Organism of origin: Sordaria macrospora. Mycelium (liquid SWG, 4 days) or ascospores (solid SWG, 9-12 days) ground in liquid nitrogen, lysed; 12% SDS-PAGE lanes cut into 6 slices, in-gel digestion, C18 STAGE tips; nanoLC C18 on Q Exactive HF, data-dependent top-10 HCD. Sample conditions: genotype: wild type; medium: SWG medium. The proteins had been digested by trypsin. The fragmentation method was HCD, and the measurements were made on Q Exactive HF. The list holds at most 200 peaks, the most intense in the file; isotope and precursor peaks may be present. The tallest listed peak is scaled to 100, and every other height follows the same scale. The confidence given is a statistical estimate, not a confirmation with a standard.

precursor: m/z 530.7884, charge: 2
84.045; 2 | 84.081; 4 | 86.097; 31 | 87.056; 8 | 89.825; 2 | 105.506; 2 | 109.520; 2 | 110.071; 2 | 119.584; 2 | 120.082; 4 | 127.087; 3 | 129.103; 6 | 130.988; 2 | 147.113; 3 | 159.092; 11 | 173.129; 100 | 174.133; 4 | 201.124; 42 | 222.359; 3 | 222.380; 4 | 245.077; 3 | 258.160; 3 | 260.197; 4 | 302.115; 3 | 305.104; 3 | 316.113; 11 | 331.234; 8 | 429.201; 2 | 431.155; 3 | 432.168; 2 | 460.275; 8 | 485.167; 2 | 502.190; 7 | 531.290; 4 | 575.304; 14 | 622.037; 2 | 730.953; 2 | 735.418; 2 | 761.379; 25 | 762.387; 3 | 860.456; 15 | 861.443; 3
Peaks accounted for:
173.13 → a(2)
201.12 → b(2)
86.10 → imm L/I
761.38 → y(6)
860.46 → y(7)
575.30 → y(5)
316.11 → internal DEA
159.09 → imm W
331.23 → y(3)
460.28 → y(4)
502.19 → internal WDEA
129.10 → y(1)-H2O
174.13 → a(2) isotope
260.20 → y(2)
84.08 → imm K-NH3
147.11 → y(1)
762.39 → y(6) isotope
302.12 → internal WD
245.08 → internal DE
431.16 → internal WDE
84.05 → imm E-H2O
429.20 → internal DEAL
First choice: SLVWDEALK
Assignment confidence: 0.99
Theoretical neutral mass: 1059.5601 Da; Mass error: +2.1 ppm; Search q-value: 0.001; Organism: Sordaria macrospora; Measured neutral mass: 1059.562 Da; Peptide ends: one end was not made by the enzyme; Order not fixed by the main ion series: S1-L2